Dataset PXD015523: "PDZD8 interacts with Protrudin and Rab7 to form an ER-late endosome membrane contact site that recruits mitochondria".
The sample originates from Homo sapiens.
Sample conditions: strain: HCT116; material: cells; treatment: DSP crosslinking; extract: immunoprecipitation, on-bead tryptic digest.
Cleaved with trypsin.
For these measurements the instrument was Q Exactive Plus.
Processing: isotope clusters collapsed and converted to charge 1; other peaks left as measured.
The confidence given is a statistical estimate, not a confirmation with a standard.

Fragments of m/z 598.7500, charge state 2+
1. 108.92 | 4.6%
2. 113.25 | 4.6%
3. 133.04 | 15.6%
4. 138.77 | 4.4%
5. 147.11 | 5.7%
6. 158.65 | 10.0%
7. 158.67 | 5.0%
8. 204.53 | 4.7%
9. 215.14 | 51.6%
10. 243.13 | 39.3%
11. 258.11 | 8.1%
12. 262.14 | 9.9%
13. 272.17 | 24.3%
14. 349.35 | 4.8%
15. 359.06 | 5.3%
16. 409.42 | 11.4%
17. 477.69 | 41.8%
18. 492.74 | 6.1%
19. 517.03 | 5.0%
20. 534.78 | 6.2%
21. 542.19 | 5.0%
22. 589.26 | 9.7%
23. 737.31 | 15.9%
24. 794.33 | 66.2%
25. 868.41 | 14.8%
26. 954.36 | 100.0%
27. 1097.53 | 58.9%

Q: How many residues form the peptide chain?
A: Number of residues: 11.

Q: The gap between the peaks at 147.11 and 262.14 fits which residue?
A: Here the gap is 115.03, a match for aspartate (D) with its residue mass of 115.03.

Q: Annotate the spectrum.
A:
147.11 → y1+ +K
262.14 → y2+ +D
737.31 → y7+
794.33 → y8+ +G
954.36 → y9+ +C(cam)
477.69 → y9++
243.13 → b2+ +LE
215.14 → a2+
133.04 → C(cam) immonium

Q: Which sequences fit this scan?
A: LEC(cam)GGSAMEDK (99%)

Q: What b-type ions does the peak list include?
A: b2.

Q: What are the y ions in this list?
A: y1, y2, y7, y8 and y9.